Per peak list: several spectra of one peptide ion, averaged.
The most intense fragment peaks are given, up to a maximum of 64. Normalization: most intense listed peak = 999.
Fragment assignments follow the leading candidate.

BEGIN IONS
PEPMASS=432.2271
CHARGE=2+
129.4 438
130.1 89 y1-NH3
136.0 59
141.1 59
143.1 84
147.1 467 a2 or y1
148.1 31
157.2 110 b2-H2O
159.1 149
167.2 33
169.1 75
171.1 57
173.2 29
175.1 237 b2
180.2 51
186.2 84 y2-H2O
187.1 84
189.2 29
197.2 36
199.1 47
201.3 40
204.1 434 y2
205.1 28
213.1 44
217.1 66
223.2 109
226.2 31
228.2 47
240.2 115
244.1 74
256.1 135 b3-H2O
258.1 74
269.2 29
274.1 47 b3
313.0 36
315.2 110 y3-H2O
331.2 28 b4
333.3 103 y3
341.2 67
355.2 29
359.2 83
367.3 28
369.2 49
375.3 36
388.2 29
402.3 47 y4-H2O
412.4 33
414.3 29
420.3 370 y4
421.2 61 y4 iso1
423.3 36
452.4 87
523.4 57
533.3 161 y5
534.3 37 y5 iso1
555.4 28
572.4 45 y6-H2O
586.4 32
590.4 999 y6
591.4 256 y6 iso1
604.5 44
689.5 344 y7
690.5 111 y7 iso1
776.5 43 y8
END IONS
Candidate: SSVGLSEGK
Assignment confidence: 0.99
Theoretical neutral mass: 862.4396 Da
Intensity explained: 62%
Cleavages seen: 7 of 8

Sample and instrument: Source organism: Zea mays. The fragments were produced by HCD. Fragments were measured at unit resolution, so match them within 0.5 m/z.